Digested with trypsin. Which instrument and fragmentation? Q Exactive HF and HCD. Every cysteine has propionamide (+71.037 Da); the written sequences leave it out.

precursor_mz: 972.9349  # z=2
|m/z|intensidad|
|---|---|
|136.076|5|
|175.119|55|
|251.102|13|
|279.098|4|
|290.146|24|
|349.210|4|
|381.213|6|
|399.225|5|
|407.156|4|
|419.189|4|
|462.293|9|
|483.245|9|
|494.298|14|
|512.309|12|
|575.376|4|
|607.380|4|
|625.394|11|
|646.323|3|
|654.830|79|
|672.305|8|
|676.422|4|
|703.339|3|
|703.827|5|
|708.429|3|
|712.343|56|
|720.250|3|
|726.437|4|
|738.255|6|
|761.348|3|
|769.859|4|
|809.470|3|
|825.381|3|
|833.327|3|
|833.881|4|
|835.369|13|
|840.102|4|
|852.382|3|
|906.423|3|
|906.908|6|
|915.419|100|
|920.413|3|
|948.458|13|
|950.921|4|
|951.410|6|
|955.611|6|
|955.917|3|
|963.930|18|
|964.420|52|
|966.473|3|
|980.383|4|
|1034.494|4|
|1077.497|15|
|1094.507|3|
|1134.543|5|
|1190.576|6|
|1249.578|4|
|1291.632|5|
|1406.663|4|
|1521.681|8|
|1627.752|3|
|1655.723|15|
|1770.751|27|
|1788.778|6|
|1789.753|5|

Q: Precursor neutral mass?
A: Result 1943.855 Da; calc: (m/z − 1.00728) × 2.

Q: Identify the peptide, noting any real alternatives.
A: DYQDDTLELYNREDR (99%)

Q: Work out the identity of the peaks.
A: [(915.419, "y14²⁺"), (654.830, "y10²⁺"), (712.343, "y11²⁺"), (175.119, "y1"), (964.420, "prec-NH3²⁺"), (1770.751, "b14"), (290.146, "y2"), (963.930, "prec-H2O²⁺"), (1655.723, "b13"), (1077.497, "y8-NH3"), (835.369, "y6-NH3"), (948.458, "y7-NH3"), (251.102, "a2"), (483.245, "y7²⁺"), (1521.681, "y12-NH3"), (672.305, "y5-NH3"), (1190.576, "y9-NH3"), (738.255, "b6"), (906.908, "y14-NH3²⁺"), (1291.632, "y10-NH3"), (136.076, "immonium Y"), (703.827, "y11-NH3²⁺"), (769.859, "y12²⁺"), (419.189, "y3"), (833.881, "y13²⁺"), (407.156, "b3"), (980.383, "b8"), (279.098, "b2"), (1406.663, "y11-NH3"), (703.339, "y11-H2O²⁺"), (761.348, "y12-NH3²⁺"), (833.327, "b7-H2O"), (906.423, "y14-H2O²⁺"), (825.381, "y13-NH3²⁺"), (720.250, "b6-H2O"), (646.323, "y10-NH3²⁺")]

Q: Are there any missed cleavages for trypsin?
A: Missed cleavages: 1; C-terminal to R12.